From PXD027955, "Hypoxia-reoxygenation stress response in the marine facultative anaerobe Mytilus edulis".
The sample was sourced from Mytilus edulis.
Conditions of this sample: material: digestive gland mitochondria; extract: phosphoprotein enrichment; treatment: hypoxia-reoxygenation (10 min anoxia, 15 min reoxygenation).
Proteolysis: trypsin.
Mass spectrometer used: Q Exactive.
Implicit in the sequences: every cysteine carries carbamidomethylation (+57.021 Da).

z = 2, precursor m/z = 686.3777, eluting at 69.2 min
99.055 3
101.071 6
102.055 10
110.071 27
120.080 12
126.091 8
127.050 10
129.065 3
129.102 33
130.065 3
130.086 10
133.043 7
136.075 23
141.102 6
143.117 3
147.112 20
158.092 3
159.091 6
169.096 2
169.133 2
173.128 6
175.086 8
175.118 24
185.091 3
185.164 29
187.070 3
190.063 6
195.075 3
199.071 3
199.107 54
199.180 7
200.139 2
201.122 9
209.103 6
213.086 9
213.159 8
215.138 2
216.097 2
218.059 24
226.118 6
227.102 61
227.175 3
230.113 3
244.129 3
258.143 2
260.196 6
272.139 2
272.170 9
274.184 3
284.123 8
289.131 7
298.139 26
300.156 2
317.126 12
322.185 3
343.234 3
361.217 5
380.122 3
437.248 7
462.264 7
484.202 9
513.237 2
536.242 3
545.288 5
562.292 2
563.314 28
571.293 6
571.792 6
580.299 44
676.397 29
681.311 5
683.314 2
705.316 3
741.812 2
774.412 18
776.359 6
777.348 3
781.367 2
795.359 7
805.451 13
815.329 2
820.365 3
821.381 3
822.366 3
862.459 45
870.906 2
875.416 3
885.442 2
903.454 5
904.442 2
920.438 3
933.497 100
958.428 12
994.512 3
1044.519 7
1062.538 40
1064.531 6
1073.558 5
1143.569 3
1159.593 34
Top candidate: LVPEAGEITTSVR
Conf.: 99%
Mods: none; Molecular formula: C59H102N16O21; Share of listed intensity explained: 55%; Bond coverage: 10 of 12; Source protein: RUN and FYVE domain-containing protein 2,Protein RUFY3,RUN and FYVE domain-containing protein 1 (MEDL_25204, A0A8S3RRM0); Observed mass: 1370.741 Da
Peak identities: 175.118: y1+, 274.184: y2+, 361.217: y3+, 462.264: y4+, 563.314: y5+, 676.397: y6+, 862.459: y8+, 933.497: y9+, 1062.538: y10+, 1159.593: y11+, 580.299: y11++, 213.159: b2+, 158.092: y1-NH3+, 571.293: y11-H2O++, 571.792: y11-NH3++, 185.164: a2+, 101.071: internal AG-CO, 129.065: internal AG, 187.070: internal GE, 199.107: internal PE-CO, 215.138: internal IT, 227.102: internal PE, 298.139: internal PEA, 300.156: internal GEI, 484.202: internal PEAGE, 102.055: imm(E)